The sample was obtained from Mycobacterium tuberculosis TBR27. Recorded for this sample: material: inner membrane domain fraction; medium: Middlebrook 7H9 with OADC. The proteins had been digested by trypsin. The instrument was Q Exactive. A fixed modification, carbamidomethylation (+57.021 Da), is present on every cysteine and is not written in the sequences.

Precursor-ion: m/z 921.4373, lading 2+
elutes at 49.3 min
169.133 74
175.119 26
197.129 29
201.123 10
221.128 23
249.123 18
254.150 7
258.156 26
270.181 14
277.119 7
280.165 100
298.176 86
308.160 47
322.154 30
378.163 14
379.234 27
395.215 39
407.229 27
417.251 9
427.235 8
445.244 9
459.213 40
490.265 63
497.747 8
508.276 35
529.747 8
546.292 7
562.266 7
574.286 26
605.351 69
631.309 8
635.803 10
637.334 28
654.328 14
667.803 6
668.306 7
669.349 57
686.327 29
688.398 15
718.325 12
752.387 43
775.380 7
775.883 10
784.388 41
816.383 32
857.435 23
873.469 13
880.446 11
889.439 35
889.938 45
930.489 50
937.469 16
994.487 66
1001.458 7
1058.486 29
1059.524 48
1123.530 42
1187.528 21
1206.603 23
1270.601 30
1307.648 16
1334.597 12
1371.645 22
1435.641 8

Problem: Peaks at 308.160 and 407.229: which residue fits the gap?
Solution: Peak-to-peak difference 99.069; matches valine (V), residue mass 99.068.

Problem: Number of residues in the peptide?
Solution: 16 residues long.

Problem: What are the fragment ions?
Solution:
  169.133 VP-CO internal
  175.119 y1
  197.129 VP internal
  201.123 VT internal
  221.128 TF-CO internal
  249.123 TF internal
  258.156 y2-CH4SO
  277.119 FE internal
  280.165 a3
  298.176 PVT internal
  308.160 b3
  322.154 y2
  378.163 TFE internal
  379.234 a4
  395.215 y3-CH4SO
  407.229 b4
  445.244 PVTF internal
  459.213 y3
  490.265 b5-H2O
  497.747 y9-CH4SO²⁺
  508.276 b5
  529.747 y9²⁺
  574.286 PVTFE internal
  605.351 y5-CH4SO
  631.309 PVTFEG internal
  635.803 y11-CH4SO²⁺
  637.334 b6-H2O
  667.803 y11²⁺
  668.306 y11²⁺ isotope
  669.349 y5
  686.327 y12-CH4SO²⁺
  718.325 y12²⁺
  752.387 y6-CH4SO
  784.388 b7
  816.383 y6
  880.446 y7-CH4SO
  889.439 parent-CH4SO²⁺
  889.938 parent-CH4SO²⁺ isotope
  937.469 y8-CH4SO
  994.487 y9-CH4SO
  1001.458 y8
  1058.486 y9
  1123.530 y10-CH4SO
  1187.528 y10
  1270.601 y11-CH4SO
  1334.597 y11
  1371.645 y12-CH4SO
  1435.641 y12

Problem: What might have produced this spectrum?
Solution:
1) [-17.0265]-QVPVTFEGGQM[+15.9949]PIHM[+15.9949]R - 99%